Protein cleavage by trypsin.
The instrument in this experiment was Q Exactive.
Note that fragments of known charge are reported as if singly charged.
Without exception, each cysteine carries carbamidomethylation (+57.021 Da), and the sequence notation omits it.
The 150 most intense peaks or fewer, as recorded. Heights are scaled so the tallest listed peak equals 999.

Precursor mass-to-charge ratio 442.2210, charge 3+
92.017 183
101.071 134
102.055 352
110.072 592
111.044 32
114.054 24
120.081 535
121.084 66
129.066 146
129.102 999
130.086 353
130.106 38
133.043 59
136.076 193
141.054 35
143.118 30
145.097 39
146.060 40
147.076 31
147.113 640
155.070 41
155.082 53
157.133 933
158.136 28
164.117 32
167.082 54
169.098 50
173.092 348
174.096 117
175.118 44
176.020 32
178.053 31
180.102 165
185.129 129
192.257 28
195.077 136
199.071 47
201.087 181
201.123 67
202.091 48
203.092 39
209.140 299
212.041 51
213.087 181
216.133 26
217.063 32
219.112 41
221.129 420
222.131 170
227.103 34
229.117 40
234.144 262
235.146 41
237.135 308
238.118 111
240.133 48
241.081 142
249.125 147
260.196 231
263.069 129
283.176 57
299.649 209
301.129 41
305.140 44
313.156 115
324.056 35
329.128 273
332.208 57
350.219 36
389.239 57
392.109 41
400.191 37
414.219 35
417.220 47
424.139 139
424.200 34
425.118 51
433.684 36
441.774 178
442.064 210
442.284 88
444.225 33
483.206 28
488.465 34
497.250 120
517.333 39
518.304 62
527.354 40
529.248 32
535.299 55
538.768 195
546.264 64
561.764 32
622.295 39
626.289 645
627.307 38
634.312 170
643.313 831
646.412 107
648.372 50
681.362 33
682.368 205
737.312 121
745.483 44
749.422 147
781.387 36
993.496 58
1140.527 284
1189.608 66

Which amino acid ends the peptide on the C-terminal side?
Lysine [K].

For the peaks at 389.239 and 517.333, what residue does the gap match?
A gap of 128.094 fits lysine (K), residue mass 128.095.

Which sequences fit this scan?
ALM[Oxidation]DETMKELK - secure, 99%

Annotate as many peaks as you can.
102.055 -> immonium E, 129.102 -> y1-H2O, 130.086 -> y1-NH3, 130.106 -> y1-H2O iso1, 147.113 -> y1, 157.133 -> a2, 158.136 -> a2 iso1, 185.129 -> b2, 260.196 -> y2, 389.239 -> y3, 392.109 -> internal M[Oxidation]DE, 497.250 -> y8++, 517.333 -> y4, 561.764 -> y9-H2O++, 627.307 -> y10++, 648.372 -> y5, 749.422 -> y6, 993.496 -> y8, 1140.527 -> y9, 1189.608 -> y10-CH4SO

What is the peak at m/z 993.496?
The signal at m/z 993.496 corresponds to y8, namely the last 8 residues (DETMKELK), charge 1+.

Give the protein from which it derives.
Apolipoprotein E (APOE, P02649), residues 80 to 90.

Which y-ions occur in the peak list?
y1, y2, y3, y4, y5, y6, y8, y9 and y10.